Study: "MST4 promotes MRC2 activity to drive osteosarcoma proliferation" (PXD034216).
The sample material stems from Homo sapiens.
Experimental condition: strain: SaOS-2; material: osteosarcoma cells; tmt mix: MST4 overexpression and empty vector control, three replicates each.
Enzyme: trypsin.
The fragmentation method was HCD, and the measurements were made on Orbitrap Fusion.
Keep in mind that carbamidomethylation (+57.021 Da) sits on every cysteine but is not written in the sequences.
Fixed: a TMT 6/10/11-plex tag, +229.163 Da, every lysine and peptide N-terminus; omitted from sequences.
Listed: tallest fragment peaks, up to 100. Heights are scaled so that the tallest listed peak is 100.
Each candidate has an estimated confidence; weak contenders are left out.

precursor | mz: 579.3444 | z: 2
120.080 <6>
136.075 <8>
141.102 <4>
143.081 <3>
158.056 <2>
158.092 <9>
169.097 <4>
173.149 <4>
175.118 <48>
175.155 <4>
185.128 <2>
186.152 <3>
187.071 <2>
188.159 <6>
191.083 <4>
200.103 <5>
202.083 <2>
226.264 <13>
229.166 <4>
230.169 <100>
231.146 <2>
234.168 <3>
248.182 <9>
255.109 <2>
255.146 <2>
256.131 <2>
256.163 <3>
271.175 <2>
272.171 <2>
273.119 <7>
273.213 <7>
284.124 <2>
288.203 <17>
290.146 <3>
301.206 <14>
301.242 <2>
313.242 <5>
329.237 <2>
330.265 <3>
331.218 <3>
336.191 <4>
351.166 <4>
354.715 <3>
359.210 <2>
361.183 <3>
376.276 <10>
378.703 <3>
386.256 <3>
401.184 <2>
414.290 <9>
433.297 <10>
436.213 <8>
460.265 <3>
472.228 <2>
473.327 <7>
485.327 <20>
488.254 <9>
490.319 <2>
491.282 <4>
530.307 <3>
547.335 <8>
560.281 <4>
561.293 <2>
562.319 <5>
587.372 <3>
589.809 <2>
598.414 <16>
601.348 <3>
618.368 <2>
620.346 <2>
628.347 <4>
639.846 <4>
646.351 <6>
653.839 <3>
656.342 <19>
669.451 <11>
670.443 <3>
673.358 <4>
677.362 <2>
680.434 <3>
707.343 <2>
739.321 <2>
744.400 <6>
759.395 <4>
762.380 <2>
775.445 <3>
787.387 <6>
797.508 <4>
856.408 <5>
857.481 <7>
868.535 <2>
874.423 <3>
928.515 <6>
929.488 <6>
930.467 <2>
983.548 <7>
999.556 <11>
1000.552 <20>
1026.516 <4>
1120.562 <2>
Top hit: ALALAQADR - 99%
Formula: C47[13C]4H89N14[15N]O15; Error: -2.1 ppm; Intensity explained: 46%; Bonds covered: 8 of 8; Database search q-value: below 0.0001; Protein: Protein CIP2A (CIP2A, Q8TCG1); Location: 648-656; Organism: Homo sapiens; Observed mass: 1156.674 Da
Fragment ions: y1-NH3 158.092, y1 175.118, tag ion 230.169, int ALA 256.163, y2-NH3 273.119, a1 273.213, y2 290.146, b1 301.206, y3 361.183, b2 414.290, b3 485.327, y5 560.281, b4 598.414, y6-NH3 656.342, b5 669.451, y6 673.358, y7 744.400, b6 797.508, y8 857.481, b7 868.535